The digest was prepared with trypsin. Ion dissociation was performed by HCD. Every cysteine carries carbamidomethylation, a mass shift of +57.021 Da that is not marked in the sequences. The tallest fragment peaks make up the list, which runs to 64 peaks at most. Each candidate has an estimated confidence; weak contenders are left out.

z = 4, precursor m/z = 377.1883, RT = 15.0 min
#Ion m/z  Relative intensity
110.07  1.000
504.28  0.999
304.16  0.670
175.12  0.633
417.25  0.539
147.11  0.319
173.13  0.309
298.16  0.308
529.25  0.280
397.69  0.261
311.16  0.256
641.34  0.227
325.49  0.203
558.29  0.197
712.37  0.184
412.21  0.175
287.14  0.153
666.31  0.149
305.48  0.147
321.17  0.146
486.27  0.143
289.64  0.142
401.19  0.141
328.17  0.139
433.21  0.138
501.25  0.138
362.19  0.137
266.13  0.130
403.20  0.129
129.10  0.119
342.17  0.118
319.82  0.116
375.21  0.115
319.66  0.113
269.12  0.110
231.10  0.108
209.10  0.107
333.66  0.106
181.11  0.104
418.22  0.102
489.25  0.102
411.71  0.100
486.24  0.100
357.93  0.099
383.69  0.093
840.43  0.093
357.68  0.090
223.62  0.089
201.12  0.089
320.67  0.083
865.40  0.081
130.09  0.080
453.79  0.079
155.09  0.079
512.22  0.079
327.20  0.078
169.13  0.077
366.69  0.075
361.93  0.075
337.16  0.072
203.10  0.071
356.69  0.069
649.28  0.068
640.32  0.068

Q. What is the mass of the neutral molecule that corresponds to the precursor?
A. The value is 1504.724 Da, the product of (m/z − 1.00728) and 4.

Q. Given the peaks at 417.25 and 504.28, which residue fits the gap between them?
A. Gap of 87.03 observed, consistent with residue mass 87.03 for serine (S).

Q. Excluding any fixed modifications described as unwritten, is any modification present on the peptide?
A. Yes, modified as follows: carbamylation on the N-terminus.

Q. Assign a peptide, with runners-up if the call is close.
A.
* [Carbamyl]-GSRGQHQAHSLER (prob. 99%)

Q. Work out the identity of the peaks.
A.
  175.12 y1
  304.16 y2
  417.25 y3
  504.28 y4
  641.34 y5
  321.17 y5++
  712.37 y6
  356.69 y6++
  840.43 y7
  489.25 y8++
  401.19 b4
  529.25 b5
  666.31 b6
  333.66 b6++
  397.69 b7++
  865.40 b8
  433.21 b8++
  287.14 y2-NH3
  486.27 y4-H2O
  411.71 y7-H2O++
  412.21 y7-NH3++
  512.22 b5-NH3
  649.28 b6-NH3
  501.25 a5
  173.13 int. SL-CO
  181.11 int. AH-CO
  201.12 int. SL
  209.10 int. AH
  266.13 int. QH
  337.16 int. HQA
  110.07 H immonium

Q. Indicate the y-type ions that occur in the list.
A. y1, y2, y3, y4, y5, y6, y7 and y8.